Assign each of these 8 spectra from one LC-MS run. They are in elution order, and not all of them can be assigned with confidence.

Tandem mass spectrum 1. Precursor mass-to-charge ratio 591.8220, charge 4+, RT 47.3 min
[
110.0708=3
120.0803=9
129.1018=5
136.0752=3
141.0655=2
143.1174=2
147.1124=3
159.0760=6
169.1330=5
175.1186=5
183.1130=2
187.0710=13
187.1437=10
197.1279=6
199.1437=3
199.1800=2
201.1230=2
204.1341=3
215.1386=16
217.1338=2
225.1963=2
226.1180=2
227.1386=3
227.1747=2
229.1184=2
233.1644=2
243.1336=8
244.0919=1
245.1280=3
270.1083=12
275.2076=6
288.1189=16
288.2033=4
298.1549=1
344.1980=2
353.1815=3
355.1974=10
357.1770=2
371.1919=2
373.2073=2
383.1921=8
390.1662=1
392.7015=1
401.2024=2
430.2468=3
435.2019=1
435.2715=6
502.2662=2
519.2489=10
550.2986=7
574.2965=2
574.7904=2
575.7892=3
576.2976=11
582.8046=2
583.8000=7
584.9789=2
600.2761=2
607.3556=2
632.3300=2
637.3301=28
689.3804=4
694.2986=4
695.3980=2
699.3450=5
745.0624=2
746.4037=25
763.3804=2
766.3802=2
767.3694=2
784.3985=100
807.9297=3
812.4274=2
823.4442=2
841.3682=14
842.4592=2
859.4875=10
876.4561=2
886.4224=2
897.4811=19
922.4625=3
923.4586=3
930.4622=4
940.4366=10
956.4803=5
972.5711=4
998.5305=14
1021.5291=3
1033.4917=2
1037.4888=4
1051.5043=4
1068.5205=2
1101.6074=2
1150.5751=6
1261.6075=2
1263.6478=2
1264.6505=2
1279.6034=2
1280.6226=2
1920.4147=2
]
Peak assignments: nothing assigned
Candidate peptides: no reliable match

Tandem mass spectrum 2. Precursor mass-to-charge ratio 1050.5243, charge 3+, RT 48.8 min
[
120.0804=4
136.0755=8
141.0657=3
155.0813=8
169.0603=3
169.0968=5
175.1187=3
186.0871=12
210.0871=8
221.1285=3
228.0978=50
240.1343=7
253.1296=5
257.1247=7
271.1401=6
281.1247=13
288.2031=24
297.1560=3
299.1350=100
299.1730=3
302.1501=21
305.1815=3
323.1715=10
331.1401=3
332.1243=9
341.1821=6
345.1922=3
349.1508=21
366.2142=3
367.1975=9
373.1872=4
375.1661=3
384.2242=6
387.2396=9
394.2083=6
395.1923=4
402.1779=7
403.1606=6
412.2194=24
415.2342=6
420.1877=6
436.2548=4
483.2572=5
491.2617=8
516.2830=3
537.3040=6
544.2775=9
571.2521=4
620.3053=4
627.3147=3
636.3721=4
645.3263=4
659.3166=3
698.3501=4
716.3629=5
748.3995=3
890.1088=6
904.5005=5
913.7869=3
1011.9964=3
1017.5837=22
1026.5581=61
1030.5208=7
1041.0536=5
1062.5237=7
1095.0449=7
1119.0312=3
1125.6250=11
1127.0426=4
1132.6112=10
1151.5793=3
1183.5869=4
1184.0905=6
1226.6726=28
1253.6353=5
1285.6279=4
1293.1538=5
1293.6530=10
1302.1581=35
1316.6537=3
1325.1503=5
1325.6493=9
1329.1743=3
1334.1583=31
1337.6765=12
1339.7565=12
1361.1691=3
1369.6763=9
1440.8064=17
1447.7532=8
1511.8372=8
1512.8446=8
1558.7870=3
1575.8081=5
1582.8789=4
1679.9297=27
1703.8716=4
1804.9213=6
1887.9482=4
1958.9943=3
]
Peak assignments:
305.1815	y3
491.2617	y4
620.3053	y5
748.3995	y6
904.5005	y7
1017.5837	y8
1132.6112	y9
1447.7532	y12
1575.8081	y13
1703.8716	y14
1804.9213	y15
1011.9964	y17++
1062.5237	y18++
1127.0426	y19++
1183.5869	y20++
1285.6279	y22++
1334.1583	y23++
1369.6763	y24++
228.0978	b2
299.1350	b3
412.2194	b4
483.2572	b5
1316.6537	y11-H2O
1558.7870	y13-NH3
1887.9482	y16-CH4SO
1958.9943	y17-CH4SO
1030.5208	y18-CH4SO++
1095.0449	y19-CH4SO++
1253.6353	y22-CH4SO++
1302.1581	y23-CH4SO++
1325.1503	y23-H2O++
1325.6493	y23-NH3++
1337.6765	y24-CH4SO++
1361.1691	y24-NH3++
210.0871	b2-H2O
281.1247	b3-H2O
394.2083	b4-H2O
395.1923	b4-NH3
271.1401	a3
384.2242	a4
155.0813	int PG
169.0968	int AP
186.0871	int NA
257.1247	int QQ
299.1730	int NAI
302.1501	int PGF
373.1872	int APGF
415.2342	int PGFI
544.2775	int PGFIE
645.3263	int PGFIET
120.0804	imm. F
1184.0905	y20++ isotope
Candidate peptides:
#1 (+42.01)-ANAIAPGFIETAM(+15.99)TQQLSDDIRKEWASK	0.65

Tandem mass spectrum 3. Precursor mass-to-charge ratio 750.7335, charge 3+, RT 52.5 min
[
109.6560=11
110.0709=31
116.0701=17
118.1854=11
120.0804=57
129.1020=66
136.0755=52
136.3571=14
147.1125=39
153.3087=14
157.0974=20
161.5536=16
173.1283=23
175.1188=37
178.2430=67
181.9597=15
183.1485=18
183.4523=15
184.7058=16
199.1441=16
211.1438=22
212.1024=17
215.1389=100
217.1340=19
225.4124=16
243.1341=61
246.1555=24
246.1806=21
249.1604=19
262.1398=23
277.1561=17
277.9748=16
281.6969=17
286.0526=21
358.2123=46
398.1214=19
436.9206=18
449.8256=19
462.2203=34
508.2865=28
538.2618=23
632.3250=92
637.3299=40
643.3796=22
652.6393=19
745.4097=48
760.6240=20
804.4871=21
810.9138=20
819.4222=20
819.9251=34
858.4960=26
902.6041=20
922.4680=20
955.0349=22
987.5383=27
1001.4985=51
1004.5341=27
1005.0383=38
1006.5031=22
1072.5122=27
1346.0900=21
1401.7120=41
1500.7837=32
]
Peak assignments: nothing assigned
Candidate peptides: none found

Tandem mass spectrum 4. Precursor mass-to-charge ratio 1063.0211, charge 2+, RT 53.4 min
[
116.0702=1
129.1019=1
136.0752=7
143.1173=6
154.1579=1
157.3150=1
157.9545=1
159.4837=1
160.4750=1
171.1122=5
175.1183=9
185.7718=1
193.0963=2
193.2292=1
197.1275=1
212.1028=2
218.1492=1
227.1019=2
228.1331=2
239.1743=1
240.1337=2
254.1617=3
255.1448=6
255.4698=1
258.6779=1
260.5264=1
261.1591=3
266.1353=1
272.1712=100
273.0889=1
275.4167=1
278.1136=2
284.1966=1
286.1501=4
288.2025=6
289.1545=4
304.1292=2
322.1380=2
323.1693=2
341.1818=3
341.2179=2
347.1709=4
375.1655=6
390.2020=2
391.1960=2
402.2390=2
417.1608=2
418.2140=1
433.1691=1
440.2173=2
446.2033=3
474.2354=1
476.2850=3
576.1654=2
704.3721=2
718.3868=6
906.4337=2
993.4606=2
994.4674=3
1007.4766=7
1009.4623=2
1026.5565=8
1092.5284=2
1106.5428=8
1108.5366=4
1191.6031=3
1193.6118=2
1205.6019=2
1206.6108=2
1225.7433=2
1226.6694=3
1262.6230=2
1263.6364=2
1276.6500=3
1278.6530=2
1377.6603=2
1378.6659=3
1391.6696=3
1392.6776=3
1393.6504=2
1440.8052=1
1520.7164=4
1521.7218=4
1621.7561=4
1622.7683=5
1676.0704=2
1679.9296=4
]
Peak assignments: nothing assigned
Candidate peptides: unidentified

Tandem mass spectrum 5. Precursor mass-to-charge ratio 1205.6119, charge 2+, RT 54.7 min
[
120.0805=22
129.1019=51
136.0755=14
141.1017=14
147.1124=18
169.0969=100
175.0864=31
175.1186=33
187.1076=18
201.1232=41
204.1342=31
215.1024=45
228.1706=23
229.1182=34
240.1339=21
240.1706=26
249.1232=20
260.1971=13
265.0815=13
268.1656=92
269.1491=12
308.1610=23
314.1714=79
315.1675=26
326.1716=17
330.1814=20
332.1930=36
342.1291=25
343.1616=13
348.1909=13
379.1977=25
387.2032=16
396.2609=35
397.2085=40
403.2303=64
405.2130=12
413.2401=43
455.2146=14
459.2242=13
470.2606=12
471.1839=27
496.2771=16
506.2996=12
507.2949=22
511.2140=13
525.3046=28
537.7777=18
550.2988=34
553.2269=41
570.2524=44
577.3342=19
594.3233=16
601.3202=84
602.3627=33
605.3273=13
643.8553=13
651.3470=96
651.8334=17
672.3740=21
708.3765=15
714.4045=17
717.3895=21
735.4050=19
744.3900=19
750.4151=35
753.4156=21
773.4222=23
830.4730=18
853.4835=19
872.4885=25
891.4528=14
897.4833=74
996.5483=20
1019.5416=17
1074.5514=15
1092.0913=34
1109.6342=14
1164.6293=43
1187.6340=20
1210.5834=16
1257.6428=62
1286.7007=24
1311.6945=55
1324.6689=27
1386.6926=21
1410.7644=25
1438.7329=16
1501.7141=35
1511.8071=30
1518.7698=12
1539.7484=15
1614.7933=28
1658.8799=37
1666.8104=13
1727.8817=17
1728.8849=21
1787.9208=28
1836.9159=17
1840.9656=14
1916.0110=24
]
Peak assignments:
175.1186	y1
602.3627	y5
717.3895	y6
830.4730	y7
1257.6428	y11
1386.6926	y12
1501.7141	y13
1614.7933	y14
1727.8817	y15
1840.9656	y16
471.1839	b4
570.2524	b5
553.2269	b5-NH3
1728.8849	y15 isotope
Candidate peptides:
#1 (+42.01)-QEGNVLLLDEPTNDIDVNTLR	0.40

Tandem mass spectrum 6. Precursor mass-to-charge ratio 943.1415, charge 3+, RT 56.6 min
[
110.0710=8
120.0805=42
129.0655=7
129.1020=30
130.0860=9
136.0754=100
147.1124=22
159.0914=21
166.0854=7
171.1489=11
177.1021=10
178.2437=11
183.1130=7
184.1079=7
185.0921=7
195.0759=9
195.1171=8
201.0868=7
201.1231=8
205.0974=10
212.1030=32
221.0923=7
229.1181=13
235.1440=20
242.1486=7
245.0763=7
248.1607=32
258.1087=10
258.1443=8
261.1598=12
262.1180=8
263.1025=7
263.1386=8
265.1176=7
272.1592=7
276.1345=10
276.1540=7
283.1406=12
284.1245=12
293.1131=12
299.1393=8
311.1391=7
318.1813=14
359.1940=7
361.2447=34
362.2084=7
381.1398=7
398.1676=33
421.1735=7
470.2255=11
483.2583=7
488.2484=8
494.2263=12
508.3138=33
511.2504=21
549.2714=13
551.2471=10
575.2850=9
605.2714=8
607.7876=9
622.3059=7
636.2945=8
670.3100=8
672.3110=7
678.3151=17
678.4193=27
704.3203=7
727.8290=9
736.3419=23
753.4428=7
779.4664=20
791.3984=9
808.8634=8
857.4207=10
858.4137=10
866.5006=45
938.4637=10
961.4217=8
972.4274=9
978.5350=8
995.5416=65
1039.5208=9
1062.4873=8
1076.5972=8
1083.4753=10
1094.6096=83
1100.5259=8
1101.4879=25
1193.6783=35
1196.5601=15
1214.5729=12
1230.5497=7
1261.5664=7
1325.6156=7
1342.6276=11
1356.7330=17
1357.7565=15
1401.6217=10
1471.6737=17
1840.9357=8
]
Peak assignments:
147.1124	y1
248.1607	y2
361.2447	y3
508.3138	y4
678.4193	y6
779.4664	y7
866.5006	y8
995.5416	y9
1094.6096	y10
1193.6783	y11
1356.7330	y12
212.1030	b2
283.1406	b3
398.1676	b4
511.2504	b5
857.4207	b7
1101.4879	b9
551.2471	b9++
1214.5729	b10
607.7876	b10++
636.2945	b11++
1342.6276	b12
1471.6737	b13
736.3419	b13++
129.1020	y1-H2O
130.0860	y1-NH3
1076.5972	y10-H2O
195.0759	b2-NH3
381.1398	b4-NH3
494.2263	b5-NH3
1083.4753	b9-H2O
1196.5601	b10-H2O
727.8290	b13-NH3++
808.8634	b14-H2O++
184.1079	a2
483.2583	a5
129.0655	int GA
201.0868	int AE
201.1231	int DL-CO
229.1181	int DL
235.1440	int YV-CO
242.1486	int IGA
245.0763	int DE
258.1087	int GAE
261.1598	int LF
263.1386	int YV
265.1176	int EY-CO
272.1592	int TGL
284.1245	int PAD
293.1131	int EY
318.1813	int GLF
359.1940	int STGL
362.2084	int YVV
421.1735	int GAEY
575.2850	int DLKW(+31.99)
120.0805	imm. F
136.0754	imm. Y
159.0914	imm. W
Candidate peptides:
#1 NPADLKW(+31.99)DEIGAEYVVESTGLFLTK	0.90
PTMs: dioxidation on W7
Theoretical neutral mass: 2826.3964 Da
Stretches of unproven order: N1-P2, K6-W7, D8-E9, G20-L21

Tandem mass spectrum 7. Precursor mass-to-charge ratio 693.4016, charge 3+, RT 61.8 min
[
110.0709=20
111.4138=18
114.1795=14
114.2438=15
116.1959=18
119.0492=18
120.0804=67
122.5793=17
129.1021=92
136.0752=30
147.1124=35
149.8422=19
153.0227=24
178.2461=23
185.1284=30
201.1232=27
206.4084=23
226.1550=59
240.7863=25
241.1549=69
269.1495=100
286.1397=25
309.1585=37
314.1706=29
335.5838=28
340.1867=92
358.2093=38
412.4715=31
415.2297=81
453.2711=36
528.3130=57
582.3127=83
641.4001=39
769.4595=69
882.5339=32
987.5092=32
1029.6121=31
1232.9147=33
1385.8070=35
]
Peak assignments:
147.1124	y1
358.2093	y4
415.2297	y5
528.3130	y6
641.4001	y7
769.4595	y9
882.5339	y10
1029.6121	y11
269.1495	b2
340.1867	b3
453.2711	b4
582.3127	b5
129.1021	y1-H2O
241.1549	a2
185.1284	int AL
226.1550	int PK
314.1706	int EAL
120.0804	imm. F
Candidate peptides:
#1 (+26.02)-IEALEIPKEFIGAIIGPGGK	0.90
PTMs: an acetaldehyde adduct on the N-terminus
Theoretical neutral mass: 2077.1823 Da
Protein match: Polyribonucleotide nucleotidyltransferase (pnp, A0A2G9IGZ6)
Stretches of unproven order: I1-E2, I6-E9, G12-A13, P17-G19

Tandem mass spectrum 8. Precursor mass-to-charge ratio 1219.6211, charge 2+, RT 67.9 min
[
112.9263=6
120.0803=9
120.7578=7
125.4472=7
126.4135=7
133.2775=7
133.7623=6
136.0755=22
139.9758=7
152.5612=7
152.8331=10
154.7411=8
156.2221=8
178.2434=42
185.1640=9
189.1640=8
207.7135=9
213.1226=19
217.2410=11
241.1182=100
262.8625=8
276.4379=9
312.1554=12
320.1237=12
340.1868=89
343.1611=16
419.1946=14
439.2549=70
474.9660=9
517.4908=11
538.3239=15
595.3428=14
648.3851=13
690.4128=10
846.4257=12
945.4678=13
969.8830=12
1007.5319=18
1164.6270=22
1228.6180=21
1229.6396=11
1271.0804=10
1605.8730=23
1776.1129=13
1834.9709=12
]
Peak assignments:
1228.6180	y10
241.1182	b2
340.1868	b3
439.2549	b4
538.3239	b5
595.3428	b6
1164.6270	y10-CH4SO
690.4128	b7-H2O
213.1226	a2
312.1554	int PVD
343.1611	int IND
136.0755	imm. Y
Candidate peptides:
#1 (+26.02)-DVVVVGINDLC(+57.02)PVDYLAYM(+15.99)LK	0.40

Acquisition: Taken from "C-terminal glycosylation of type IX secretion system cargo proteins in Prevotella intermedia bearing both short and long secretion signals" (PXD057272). The sample analysed here came from Prevotella intermedia ATCC 25611 = DSM 20706. Conditions of this sample: strain: ATCC 25611; medium: brain-heart infusion and tryptic soy broth with hemin, vitamin K and cysteine; time: 24 h growth. Proteins were cut into peptides with trypsin. Mass spectrometer: Orbitrap Fusion Lumos.